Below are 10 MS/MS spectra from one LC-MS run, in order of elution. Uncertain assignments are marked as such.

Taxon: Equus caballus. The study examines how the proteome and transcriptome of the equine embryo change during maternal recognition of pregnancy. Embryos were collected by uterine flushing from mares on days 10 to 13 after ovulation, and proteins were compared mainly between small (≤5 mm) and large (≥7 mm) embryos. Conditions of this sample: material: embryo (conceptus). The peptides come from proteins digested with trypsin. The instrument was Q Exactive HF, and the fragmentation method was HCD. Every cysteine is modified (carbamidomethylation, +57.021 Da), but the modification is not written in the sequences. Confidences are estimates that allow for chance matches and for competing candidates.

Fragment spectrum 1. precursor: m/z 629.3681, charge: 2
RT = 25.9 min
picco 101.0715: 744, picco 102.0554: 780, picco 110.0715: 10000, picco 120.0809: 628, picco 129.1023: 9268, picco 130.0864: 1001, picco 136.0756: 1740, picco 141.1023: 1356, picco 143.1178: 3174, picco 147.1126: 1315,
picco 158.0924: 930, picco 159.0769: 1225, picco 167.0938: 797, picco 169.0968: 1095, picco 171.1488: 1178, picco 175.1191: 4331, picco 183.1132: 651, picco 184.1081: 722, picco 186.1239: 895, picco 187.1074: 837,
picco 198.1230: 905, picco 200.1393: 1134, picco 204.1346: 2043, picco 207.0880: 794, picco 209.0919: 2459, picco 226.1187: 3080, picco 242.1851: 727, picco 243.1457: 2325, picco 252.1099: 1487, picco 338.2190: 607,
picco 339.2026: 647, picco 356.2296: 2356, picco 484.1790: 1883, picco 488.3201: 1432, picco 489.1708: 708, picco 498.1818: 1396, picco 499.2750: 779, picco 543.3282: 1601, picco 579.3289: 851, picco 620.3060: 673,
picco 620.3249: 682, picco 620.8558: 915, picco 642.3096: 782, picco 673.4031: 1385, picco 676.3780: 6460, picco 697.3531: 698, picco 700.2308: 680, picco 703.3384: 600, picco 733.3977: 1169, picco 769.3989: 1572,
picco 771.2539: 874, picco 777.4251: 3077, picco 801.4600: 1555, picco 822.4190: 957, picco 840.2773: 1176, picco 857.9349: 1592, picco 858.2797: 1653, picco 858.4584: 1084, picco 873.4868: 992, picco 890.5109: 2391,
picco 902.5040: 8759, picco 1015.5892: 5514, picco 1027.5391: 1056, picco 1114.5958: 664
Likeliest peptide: NKITQSNAILR
Confidence in the match: 0.90
Matched intensity: 28%
Peak labels:
picco 101.0715: 744 immonium Q, picco 102.0554: 780 unassigned, picco 110.0715: 10000 unassigned, picco 120.0809: 628 unassigned, picco 129.1023: 9268 unassigned, picco 130.0864: 1001 unassigned, picco 136.0756: 1740 unassigned, picco 141.1023: 1356 unassigned, picco 143.1178: 3174 unassigned, picco 147.1126: 1315 unassigned,
picco 158.0924: 930 y1-NH3, picco 159.0769: 1225 unassigned, picco 167.0938: 797 unassigned, picco 169.0968: 1095 unassigned, picco 171.1488: 1178 unassigned, picco 175.1191: 4331 y1, picco 183.1132: 651 unassigned, picco 184.1081: 722 unassigned, picco 186.1239: 895 unassigned, picco 187.1074: 837 unassigned,
picco 198.1230: 905 unassigned, picco 200.1393: 1134 unassigned, picco 204.1346: 2043 unassigned, picco 207.0880: 794 unassigned, picco 209.0919: 2459 unassigned, picco 226.1187: 3080 b2-NH3, picco 242.1851: 727 unassigned, picco 243.1457: 2325 b2, picco 252.1099: 1487 unassigned, picco 338.2190: 607 b3-H2O,
picco 339.2026: 647 b3-NH3, picco 356.2296: 2356 b3, picco 484.1790: 1883 unassigned, picco 488.3201: 1432 unassigned, picco 489.1708: 708 unassigned, picco 498.1818: 1396 unassigned, picco 499.2750: 779 unassigned, picco 543.3282: 1601 unassigned, picco 579.3289: 851 unassigned, picco 620.3060: 673 unassigned,
picco 620.3249: 682 unassigned, picco 620.8558: 915 precursor-NH3++, picco 642.3096: 782 unassigned, picco 673.4031: 1385 y6, picco 676.3780: 6460 unassigned, picco 697.3531: 698 unassigned, picco 700.2308: 680 unassigned, picco 703.3384: 600 unassigned, picco 733.3977: 1169 unassigned, picco 769.3989: 1572 unassigned,
picco 771.2539: 874 unassigned, picco 777.4251: 3077 unassigned, picco 801.4600: 1555 y7, picco 822.4190: 957 unassigned, picco 840.2773: 1176 unassigned, picco 857.9349: 1592 unassigned, picco 858.2797: 1653 unassigned, picco 858.4584: 1084 unassigned, picco 873.4868: 992 unassigned, picco 890.5109: 2391 unassigned,
picco 902.5040: 8759 y8, picco 1015.5892: 5514 y9, picco 1027.5391: 1056 unassigned, picco 1114.5958: 664 unassigned

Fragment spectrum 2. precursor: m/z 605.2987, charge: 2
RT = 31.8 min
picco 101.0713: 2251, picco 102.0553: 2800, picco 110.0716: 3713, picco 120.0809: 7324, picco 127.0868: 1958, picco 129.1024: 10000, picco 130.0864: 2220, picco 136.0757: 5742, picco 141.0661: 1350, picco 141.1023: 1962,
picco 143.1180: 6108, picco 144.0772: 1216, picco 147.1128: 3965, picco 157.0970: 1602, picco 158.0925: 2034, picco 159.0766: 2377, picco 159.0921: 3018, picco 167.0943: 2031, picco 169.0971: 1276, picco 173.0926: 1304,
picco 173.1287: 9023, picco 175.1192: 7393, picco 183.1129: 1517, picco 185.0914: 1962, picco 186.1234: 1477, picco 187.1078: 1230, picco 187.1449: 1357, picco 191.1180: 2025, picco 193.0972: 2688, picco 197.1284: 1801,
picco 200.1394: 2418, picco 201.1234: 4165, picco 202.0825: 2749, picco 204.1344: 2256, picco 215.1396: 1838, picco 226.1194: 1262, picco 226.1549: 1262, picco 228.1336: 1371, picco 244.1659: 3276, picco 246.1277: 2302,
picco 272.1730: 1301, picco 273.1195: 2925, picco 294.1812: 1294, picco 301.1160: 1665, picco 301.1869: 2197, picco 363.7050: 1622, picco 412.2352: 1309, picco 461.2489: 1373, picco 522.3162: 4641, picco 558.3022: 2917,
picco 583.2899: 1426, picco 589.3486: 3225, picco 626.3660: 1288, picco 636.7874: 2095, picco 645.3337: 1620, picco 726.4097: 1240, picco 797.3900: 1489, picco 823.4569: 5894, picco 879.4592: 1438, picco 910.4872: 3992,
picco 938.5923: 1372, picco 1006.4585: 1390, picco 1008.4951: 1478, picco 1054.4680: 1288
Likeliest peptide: not identified

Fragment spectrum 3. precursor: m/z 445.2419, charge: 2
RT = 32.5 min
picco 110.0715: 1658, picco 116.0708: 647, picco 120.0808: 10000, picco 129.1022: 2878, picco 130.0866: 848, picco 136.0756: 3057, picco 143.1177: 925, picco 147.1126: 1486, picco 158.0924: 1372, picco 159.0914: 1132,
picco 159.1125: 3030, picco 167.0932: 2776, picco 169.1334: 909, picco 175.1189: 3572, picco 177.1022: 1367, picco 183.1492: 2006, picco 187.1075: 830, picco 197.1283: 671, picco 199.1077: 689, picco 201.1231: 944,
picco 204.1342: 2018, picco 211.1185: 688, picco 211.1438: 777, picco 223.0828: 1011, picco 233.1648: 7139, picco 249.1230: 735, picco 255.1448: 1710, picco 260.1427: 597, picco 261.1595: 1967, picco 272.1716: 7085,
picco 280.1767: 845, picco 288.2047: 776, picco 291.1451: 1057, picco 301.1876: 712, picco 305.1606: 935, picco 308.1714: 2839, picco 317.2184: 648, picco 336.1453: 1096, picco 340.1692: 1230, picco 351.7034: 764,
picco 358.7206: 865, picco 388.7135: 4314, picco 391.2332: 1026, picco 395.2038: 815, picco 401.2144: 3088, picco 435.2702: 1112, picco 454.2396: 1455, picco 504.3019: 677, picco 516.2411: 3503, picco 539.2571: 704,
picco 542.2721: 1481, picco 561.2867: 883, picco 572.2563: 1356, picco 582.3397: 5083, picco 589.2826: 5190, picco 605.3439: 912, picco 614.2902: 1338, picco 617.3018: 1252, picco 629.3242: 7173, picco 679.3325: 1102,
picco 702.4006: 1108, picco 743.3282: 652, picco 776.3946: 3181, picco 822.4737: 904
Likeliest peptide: LFIDEPR
Confidence in the match: 0.95
Matched intensity: 40%
Peak labels:
picco 110.0715: 1658 unassigned, picco 116.0708: 647 unassigned, picco 120.0808: 10000 immonium F, picco 129.1022: 2878 unassigned, picco 130.0866: 848 unassigned, picco 136.0756: 3057 unassigned, picco 143.1177: 925 unassigned, picco 147.1126: 1486 unassigned, picco 158.0924: 1372 y1-NH3, picco 159.0914: 1132 unassigned,
picco 159.1125: 3030 unassigned, picco 167.0932: 2776 unassigned, picco 169.1334: 909 unassigned, picco 175.1189: 3572 y1, picco 177.1022: 1367 unassigned, picco 183.1492: 2006 unassigned, picco 187.1075: 830 unassigned, picco 197.1283: 671 unassigned, picco 199.1077: 689 unassigned, picco 201.1231: 944 unassigned,
picco 204.1342: 2018 unassigned, picco 211.1185: 688 unassigned, picco 211.1438: 777 unassigned, picco 223.0828: 1011 unassigned, picco 233.1648: 7139 a2, picco 249.1230: 735 unassigned, picco 255.1448: 1710 y2-NH3, picco 260.1427: 597 unassigned, picco 261.1595: 1967 b2, picco 272.1716: 7085 y2,
picco 280.1767: 845 unassigned, picco 288.2047: 776 unassigned, picco 291.1451: 1057 unassigned, picco 301.1876: 712 unassigned, picco 305.1606: 935 unassigned, picco 308.1714: 2839 unassigned, picco 317.2184: 648 unassigned, picco 336.1453: 1096 unassigned, picco 340.1692: 1230 unassigned, picco 351.7034: 764 unassigned,
picco 358.7206: 865 unassigned, picco 388.7135: 4314 unassigned, picco 391.2332: 1026 unassigned, picco 395.2038: 815 unassigned, picco 401.2144: 3088 y3, picco 435.2702: 1112 unassigned, picco 454.2396: 1455 unassigned, picco 504.3019: 677 unassigned, picco 516.2411: 3503 y4, picco 539.2571: 704 unassigned,
picco 542.2721: 1481 unassigned, picco 561.2867: 883 unassigned, picco 572.2563: 1356 unassigned, picco 582.3397: 5083 unassigned, picco 589.2826: 5190 unassigned, picco 605.3439: 912 unassigned, picco 614.2902: 1338 unassigned, picco 617.3018: 1252 unassigned, picco 629.3242: 7173 y5, picco 679.3325: 1102 unassigned,
picco 702.4006: 1108 unassigned, picco 743.3282: 652 unassigned, picco 776.3946: 3181 y6, picco 822.4737: 904 unassigned

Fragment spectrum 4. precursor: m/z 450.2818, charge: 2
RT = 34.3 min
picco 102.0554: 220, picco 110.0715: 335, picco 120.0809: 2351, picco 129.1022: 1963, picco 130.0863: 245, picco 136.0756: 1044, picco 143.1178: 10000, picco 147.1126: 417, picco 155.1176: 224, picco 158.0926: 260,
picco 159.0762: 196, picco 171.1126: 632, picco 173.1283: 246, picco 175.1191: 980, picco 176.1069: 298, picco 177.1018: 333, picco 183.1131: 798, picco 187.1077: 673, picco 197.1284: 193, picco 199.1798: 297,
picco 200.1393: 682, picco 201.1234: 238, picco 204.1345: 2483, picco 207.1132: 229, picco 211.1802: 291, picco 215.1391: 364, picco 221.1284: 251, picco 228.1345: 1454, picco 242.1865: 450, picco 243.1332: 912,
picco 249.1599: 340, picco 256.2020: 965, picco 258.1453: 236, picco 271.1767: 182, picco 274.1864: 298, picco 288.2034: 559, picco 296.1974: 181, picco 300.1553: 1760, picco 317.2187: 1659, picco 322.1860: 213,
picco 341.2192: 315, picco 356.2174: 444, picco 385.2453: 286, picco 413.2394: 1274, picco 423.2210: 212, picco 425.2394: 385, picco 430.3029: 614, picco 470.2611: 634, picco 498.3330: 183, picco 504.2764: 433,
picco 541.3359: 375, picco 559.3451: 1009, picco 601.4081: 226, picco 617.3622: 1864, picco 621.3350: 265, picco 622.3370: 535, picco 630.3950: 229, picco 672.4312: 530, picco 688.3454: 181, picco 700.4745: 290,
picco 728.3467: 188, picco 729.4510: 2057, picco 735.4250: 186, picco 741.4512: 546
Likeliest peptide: LLENIGIK
Confidence in the match: 0.45
Peak labels:
picco 102.0554: 220 immonium E, picco 110.0715: 335 unassigned, picco 120.0809: 2351 unassigned, picco 129.1022: 1963 y1-H2O, picco 130.0863: 245 y1-NH3, picco 136.0756: 1044 unassigned, picco 143.1178: 10000 unassigned, picco 147.1126: 417 y1, picco 155.1176: 224 unassigned, picco 158.0926: 260 unassigned,
picco 159.0762: 196 unassigned, picco 171.1126: 632 unassigned, picco 173.1283: 246 unassigned, picco 175.1191: 980 unassigned, picco 176.1069: 298 unassigned, picco 177.1018: 333 unassigned, picco 183.1131: 798 unassigned, picco 187.1077: 673 unassigned, picco 197.1284: 193 unassigned, picco 199.1798: 297 a2,
picco 200.1393: 682 unassigned, picco 201.1234: 238 unassigned, picco 204.1345: 2483 unassigned, picco 207.1132: 229 unassigned, picco 211.1802: 291 unassigned, picco 215.1391: 364 unassigned, picco 221.1284: 251 unassigned, picco 228.1345: 1454 unassigned, picco 242.1865: 450 y2-H2O, picco 243.1332: 912 unassigned,
picco 249.1599: 340 unassigned, picco 256.2020: 965 unassigned, picco 258.1453: 236 unassigned, picco 271.1767: 182 unassigned, picco 274.1864: 298 unassigned, picco 288.2034: 559 unassigned, picco 296.1974: 181 unassigned, picco 300.1553: 1760 unassigned, picco 317.2187: 1659 y3, picco 322.1860: 213 unassigned,
picco 341.2192: 315 unassigned, picco 356.2174: 444 b3, picco 385.2453: 286 unassigned, picco 413.2394: 1274 unassigned, picco 423.2210: 212 unassigned, picco 425.2394: 385 unassigned, picco 430.3029: 614 y4, picco 470.2611: 634 b4, picco 498.3330: 183 unassigned, picco 504.2764: 433 unassigned,
picco 541.3359: 375 unassigned, picco 559.3451: 1009 unassigned, picco 601.4081: 226 unassigned, picco 617.3622: 1864 unassigned, picco 621.3350: 265 unassigned, picco 622.3370: 535 unassigned, picco 630.3950: 229 unassigned, picco 672.4312: 530 unassigned, picco 688.3454: 181 unassigned, picco 700.4745: 290 unassigned,
picco 728.3467: 188 unassigned, picco 729.4510: 2057 unassigned, picco 735.4250: 186 unassigned, picco 741.4512: 546 unassigned

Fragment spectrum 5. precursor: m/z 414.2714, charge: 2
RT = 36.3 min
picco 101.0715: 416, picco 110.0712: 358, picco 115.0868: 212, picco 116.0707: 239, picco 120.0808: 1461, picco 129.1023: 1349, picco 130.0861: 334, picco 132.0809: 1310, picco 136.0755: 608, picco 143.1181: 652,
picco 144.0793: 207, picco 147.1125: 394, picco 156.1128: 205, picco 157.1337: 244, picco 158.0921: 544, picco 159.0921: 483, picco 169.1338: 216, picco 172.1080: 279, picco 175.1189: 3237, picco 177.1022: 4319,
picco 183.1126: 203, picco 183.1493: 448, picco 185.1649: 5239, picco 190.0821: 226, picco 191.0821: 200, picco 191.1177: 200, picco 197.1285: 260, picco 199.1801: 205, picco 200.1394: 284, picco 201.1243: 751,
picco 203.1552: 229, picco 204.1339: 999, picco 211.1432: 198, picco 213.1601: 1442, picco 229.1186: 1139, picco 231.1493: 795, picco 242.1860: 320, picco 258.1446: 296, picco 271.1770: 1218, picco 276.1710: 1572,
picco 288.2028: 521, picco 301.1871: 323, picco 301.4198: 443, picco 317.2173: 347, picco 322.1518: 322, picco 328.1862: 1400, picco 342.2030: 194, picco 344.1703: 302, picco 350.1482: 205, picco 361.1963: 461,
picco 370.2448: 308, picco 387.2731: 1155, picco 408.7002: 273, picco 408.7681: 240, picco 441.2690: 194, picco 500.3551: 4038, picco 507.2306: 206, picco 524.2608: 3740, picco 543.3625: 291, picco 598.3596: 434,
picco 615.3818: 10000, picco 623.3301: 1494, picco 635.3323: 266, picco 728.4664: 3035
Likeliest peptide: VLDLVLR
Confidence in the match: 0.95
Matched intensity: 55%
Peak labels:
picco 101.0715: 416 unassigned, picco 110.0712: 358 unassigned, picco 115.0868: 212 unassigned, picco 116.0707: 239 unassigned, picco 120.0808: 1461 unassigned, picco 129.1023: 1349 unassigned, picco 130.0861: 334 unassigned, picco 132.0809: 1310 unassigned, picco 136.0755: 608 unassigned, picco 143.1181: 652 unassigned,
picco 144.0793: 207 unassigned, picco 147.1125: 394 unassigned, picco 156.1128: 205 unassigned, picco 157.1337: 244 unassigned, picco 158.0921: 544 y1-NH3, picco 159.0921: 483 unassigned, picco 169.1338: 216 unassigned, picco 172.1080: 279 unassigned, picco 175.1189: 3237 y1, picco 177.1022: 4319 unassigned,
picco 183.1126: 203 unassigned, picco 183.1493: 448 unassigned, picco 185.1649: 5239 a2, picco 190.0821: 226 unassigned, picco 191.0821: 200 unassigned, picco 191.1177: 200 unassigned, picco 197.1285: 260 unassigned, picco 199.1801: 205 unassigned, picco 200.1394: 284 unassigned, picco 201.1243: 751 internal LD-CO,
picco 203.1552: 229 unassigned, picco 204.1339: 999 unassigned, picco 211.1432: 198 unassigned, picco 213.1601: 1442 b2, picco 229.1186: 1139 internal LD, picco 231.1493: 795 unassigned, picco 242.1860: 320 unassigned, picco 258.1446: 296 unassigned, picco 271.1770: 1218 y2-NH3, picco 276.1710: 1572 unassigned,
picco 288.2028: 521 y2, picco 301.1871: 323 unassigned, picco 301.4198: 443 unassigned, picco 317.2173: 347 unassigned, picco 322.1518: 322 unassigned, picco 328.1862: 1400 b3, picco 342.2030: 194 internal LDL, picco 344.1703: 302 unassigned, picco 350.1482: 205 unassigned, picco 361.1963: 461 unassigned,
picco 370.2448: 308 y3-NH3, picco 387.2731: 1155 y3, picco 408.7002: 273 unassigned, picco 408.7681: 240 unassigned, picco 441.2690: 194 b4, picco 500.3551: 4038 y4, picco 507.2306: 206 unassigned, picco 524.2608: 3740 unassigned, picco 543.3625: 291 unassigned, picco 598.3596: 434 y5-NH3,
picco 615.3818: 10000 y5, picco 623.3301: 1494 unassigned, picco 635.3323: 266 unassigned, picco 728.4664: 3035 y6

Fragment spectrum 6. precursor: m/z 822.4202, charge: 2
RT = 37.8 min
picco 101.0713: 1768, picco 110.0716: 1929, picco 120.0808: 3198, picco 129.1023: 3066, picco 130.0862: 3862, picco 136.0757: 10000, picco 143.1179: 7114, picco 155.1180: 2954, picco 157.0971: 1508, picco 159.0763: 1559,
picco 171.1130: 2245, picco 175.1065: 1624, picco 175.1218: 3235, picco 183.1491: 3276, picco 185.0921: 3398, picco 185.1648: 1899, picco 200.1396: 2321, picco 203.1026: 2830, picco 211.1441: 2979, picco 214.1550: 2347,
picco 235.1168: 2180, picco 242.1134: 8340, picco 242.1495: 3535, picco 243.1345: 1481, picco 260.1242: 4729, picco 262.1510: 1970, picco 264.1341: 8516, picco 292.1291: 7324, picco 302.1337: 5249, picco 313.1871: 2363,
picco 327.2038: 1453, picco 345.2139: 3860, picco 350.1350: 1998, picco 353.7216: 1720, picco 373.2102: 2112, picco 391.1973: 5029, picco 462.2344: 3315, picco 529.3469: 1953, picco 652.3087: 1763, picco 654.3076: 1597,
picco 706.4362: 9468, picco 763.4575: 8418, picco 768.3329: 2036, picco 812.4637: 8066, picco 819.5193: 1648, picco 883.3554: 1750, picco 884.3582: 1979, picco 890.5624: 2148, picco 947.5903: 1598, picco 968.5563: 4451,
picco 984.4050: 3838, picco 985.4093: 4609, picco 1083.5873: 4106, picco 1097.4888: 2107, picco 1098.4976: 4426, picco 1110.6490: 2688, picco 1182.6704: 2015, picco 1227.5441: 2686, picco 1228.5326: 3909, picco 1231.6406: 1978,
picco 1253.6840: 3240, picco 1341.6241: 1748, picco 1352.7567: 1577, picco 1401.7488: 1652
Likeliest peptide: unassigned

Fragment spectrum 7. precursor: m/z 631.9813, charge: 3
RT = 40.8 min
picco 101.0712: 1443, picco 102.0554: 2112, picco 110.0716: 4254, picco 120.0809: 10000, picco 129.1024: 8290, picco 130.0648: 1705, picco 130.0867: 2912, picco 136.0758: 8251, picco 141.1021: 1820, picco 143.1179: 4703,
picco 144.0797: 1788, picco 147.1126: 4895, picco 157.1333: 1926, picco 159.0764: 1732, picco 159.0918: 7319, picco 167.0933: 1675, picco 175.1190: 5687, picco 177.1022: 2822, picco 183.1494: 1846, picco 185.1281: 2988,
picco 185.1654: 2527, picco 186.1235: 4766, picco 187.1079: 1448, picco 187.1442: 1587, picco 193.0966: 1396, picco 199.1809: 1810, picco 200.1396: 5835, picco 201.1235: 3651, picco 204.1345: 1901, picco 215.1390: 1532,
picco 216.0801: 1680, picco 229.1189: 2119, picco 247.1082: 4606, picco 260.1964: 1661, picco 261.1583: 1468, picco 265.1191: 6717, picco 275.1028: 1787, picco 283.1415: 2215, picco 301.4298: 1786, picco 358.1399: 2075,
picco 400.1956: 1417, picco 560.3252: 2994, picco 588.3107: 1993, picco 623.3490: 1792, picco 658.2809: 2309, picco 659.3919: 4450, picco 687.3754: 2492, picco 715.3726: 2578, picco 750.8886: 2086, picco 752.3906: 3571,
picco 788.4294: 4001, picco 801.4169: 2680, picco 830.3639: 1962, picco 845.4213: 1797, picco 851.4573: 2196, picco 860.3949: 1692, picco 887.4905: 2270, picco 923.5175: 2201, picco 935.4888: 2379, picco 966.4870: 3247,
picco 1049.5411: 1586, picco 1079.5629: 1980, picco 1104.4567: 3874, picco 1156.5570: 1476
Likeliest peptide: EYTAGREAEDIVNWLK
Confidence in the match: 0.98
Matched intensity: 36%
Peak labels:
picco 101.0712: 1443 unassigned, picco 102.0554: 2112 a1, picco 110.0716: 4254 unassigned, picco 120.0809: 10000 unassigned, picco 129.1024: 8290 y1-H2O, picco 130.0648: 1705 unassigned, picco 130.0867: 2912 y1-NH3, picco 136.0758: 8251 immonium Y, picco 141.1021: 1820 unassigned, picco 143.1179: 4703 unassigned,
picco 144.0797: 1788 unassigned, picco 147.1126: 4895 y1, picco 157.1333: 1926 unassigned, picco 159.0764: 1732 unassigned, picco 159.0918: 7319 immonium W, picco 167.0933: 1675 unassigned, picco 175.1190: 5687 unassigned, picco 177.1022: 2822 unassigned, picco 183.1494: 1846 unassigned, picco 185.1281: 2988 unassigned,
picco 185.1654: 2527 unassigned, picco 186.1235: 4766 unassigned, picco 187.1079: 1448 unassigned, picco 187.1442: 1587 unassigned, picco 193.0966: 1396 unassigned, picco 199.1809: 1810 unassigned, picco 200.1396: 5835 unassigned, picco 201.1235: 3651 unassigned, picco 204.1345: 1901 unassigned, picco 215.1390: 1532 unassigned,
picco 216.0801: 1680 unassigned, picco 229.1189: 2119 unassigned, picco 247.1082: 4606 unassigned, picco 260.1964: 1661 y2, picco 261.1583: 1468 unassigned, picco 265.1191: 6717 a2, picco 275.1028: 1787 b2-H2O, picco 283.1415: 2215 unassigned, picco 301.4298: 1786 unassigned, picco 358.1399: 2075 unassigned,
picco 400.1956: 1417 internal VNW, picco 560.3252: 2994 y4, picco 588.3107: 1993 unassigned, picco 623.3490: 1792 unassigned, picco 658.2809: 2309 unassigned, picco 659.3919: 4450 y5, picco 687.3754: 2492 unassigned, picco 715.3726: 2578 y12++, picco 750.8886: 2086 y13++, picco 752.3906: 3571 unassigned,
picco 788.4294: 4001 unassigned, picco 801.4169: 2680 y14++, picco 830.3639: 1962 unassigned, picco 845.4213: 1797 unassigned, picco 851.4573: 2196 unassigned, picco 860.3949: 1692 b8-H2O, picco 887.4905: 2270 y7, picco 923.5175: 2201 unassigned, picco 935.4888: 2379 unassigned, picco 966.4870: 3247 unassigned,
picco 1049.5411: 1586 unassigned, picco 1079.5629: 1980 unassigned, picco 1104.4567: 3874 b10-H2O, picco 1156.5570: 1476 unassigned

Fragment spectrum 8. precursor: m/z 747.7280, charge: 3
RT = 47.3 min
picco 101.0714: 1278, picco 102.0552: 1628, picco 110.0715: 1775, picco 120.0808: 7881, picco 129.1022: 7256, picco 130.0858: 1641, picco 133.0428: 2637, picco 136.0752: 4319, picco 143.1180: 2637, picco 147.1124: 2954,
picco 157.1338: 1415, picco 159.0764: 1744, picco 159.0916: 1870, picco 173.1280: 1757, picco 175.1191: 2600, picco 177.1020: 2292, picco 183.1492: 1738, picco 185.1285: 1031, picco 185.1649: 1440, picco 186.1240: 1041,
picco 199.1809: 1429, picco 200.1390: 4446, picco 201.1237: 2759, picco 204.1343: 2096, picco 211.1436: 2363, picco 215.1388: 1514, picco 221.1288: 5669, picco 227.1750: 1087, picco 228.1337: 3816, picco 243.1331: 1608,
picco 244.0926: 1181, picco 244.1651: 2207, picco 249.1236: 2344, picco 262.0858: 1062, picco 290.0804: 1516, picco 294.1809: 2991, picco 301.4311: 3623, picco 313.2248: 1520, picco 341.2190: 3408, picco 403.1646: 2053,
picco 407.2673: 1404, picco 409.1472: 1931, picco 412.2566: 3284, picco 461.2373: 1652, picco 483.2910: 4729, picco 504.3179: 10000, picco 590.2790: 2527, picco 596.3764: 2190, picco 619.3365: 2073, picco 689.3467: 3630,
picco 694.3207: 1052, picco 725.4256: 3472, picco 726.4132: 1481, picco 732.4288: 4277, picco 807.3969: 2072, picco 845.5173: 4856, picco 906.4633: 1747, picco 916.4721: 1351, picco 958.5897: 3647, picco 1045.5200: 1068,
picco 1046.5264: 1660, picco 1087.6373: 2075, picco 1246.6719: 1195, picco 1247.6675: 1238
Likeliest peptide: unknown

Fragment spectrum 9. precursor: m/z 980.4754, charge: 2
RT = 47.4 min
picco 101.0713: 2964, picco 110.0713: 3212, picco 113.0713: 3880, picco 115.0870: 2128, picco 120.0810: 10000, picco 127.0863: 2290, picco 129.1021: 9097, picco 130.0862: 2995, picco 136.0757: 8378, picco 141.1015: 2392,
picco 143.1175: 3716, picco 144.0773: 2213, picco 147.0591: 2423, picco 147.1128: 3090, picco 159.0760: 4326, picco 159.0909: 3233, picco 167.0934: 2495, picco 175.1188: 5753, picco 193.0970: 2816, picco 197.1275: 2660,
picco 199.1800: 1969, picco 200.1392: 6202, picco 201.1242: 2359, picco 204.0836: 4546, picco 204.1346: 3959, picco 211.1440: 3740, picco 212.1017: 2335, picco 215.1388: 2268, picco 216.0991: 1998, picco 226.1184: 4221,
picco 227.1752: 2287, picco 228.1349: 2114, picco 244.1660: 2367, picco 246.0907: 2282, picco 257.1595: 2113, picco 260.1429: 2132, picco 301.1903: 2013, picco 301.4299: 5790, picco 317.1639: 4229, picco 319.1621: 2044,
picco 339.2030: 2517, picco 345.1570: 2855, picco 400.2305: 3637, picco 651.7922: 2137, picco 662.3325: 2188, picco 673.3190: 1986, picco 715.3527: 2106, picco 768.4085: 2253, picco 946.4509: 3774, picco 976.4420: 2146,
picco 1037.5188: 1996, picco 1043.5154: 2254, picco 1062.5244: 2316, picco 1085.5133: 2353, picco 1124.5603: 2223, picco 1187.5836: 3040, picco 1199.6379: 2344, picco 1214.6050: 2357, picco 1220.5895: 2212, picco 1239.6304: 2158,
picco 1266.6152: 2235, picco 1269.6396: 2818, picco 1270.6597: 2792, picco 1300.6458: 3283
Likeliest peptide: none found

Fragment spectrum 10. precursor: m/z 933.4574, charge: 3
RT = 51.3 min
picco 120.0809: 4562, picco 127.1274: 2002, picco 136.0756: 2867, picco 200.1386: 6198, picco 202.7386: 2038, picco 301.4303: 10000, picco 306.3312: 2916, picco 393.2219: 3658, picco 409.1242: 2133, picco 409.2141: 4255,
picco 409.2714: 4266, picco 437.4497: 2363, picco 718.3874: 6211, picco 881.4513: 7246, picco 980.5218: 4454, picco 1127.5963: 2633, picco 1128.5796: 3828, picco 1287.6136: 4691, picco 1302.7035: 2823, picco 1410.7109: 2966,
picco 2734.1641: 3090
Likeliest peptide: no confident match